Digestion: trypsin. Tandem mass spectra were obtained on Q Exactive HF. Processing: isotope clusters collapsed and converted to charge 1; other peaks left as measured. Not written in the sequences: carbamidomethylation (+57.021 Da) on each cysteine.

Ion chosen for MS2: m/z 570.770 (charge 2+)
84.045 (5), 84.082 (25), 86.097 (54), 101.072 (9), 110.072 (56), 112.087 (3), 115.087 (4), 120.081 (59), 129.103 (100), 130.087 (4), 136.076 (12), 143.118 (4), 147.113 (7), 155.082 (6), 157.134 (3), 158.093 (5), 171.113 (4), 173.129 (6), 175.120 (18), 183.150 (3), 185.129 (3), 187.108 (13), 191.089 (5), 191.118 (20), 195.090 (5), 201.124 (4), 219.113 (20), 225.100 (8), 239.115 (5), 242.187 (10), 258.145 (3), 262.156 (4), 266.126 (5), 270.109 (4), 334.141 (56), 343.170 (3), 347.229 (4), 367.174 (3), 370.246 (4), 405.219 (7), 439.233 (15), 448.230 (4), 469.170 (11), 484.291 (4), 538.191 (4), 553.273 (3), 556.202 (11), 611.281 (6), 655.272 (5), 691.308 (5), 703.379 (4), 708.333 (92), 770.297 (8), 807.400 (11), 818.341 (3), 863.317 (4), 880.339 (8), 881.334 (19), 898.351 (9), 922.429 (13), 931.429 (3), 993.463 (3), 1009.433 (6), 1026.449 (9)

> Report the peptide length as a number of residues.
It contains 10 residues.

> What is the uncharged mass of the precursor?
1139.525 Da, found by subtracting 1.00728 from the m/z and multiplying the difference by 2.

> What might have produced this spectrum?
FADVPGDYTR
Assignment confidence: high
Other contenders: nothing close

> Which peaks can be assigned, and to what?
112.087 → immonium R-NH3
120.081 → immonium F
136.076 → immonium Y
155.082 → int(PG)
158.093 → y1-NH3
175.120 → y1
191.118 → a2
219.113 → b2
270.109 → int(PGD)
334.141 → b3
439.233 → y3
611.281 → y5
691.308 → y6-NH3
708.333 → y6
807.400 → y7
922.429 → y8
993.463 → y9

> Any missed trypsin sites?
Count: 0.

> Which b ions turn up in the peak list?
b2 and b3.

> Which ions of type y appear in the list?
y1, y3, y5, y6, y7, y8 and y9.

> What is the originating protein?
Acetyl-coenzyme A synthetase (acsA1, A0ABY3YVV4), residues 188 to 197.